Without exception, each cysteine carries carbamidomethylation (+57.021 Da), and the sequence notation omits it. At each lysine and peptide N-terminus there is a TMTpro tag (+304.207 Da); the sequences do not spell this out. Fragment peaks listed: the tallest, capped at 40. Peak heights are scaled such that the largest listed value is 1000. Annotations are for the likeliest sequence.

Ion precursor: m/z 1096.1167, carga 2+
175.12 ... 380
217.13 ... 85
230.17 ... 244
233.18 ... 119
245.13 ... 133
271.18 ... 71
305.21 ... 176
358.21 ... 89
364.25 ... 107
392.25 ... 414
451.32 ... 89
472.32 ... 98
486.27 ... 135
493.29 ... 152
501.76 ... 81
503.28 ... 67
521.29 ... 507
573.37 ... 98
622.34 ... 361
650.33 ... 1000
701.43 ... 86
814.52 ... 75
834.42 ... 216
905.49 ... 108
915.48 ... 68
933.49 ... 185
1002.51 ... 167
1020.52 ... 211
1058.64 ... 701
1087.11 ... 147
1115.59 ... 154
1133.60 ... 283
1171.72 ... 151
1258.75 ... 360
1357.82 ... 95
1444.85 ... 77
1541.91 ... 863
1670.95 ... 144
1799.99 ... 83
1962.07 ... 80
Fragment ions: 175.12 = y1; 217.13 = internal-PF-CO; 245.13 = internal-PF; 271.18 = y2-NH3; 305.21 = tag ion; 358.21 = internal-LPF; 364.25 = a1; 392.25 = b1; 472.32 = y4; 486.27 = internal-PFLQ; 493.29 = a2; 503.28 = b2-H2O; 521.29 = b2; 573.37 = y5; 622.34 = a3; 650.33 = b3; 701.43 = y6; 814.52 = y7; 834.42 = b5; 905.49 = a6; 915.48 = b6-H2O; 933.49 = b6; 1002.51 = b7-H2O; 1020.52 = b7; 1058.64 = y9; 1087.11 = prec-H2O 2+; 1115.59 = b8-H2O; 1133.60 = b8; 1171.72 = y10; 1258.75 = y11; 1357.82 = y12; 1444.85 = y13; 1541.91 = y14; 1670.95 = y15; 1799.99 = y16
Peptide call: SEEPSVSLPFLQTALLR
Estimated confidence: 0.99
Chemical formula: C93[13C]7H164N22[15N]2O30; Mass error: -1.5 ppm; Explained intensity: 93%; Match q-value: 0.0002; Precursor neutral mass: 2190.219 Da; Order not fixed by the main ion series: P9-F10, A14-L16

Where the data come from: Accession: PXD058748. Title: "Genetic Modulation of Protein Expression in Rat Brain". The biological material was derived from Rattus norvegicus. Conditions of this sample: material: whole brain. The protease here was trypsin. Fragment spectra were generated by HCD and measured on Orbitrap Fusion.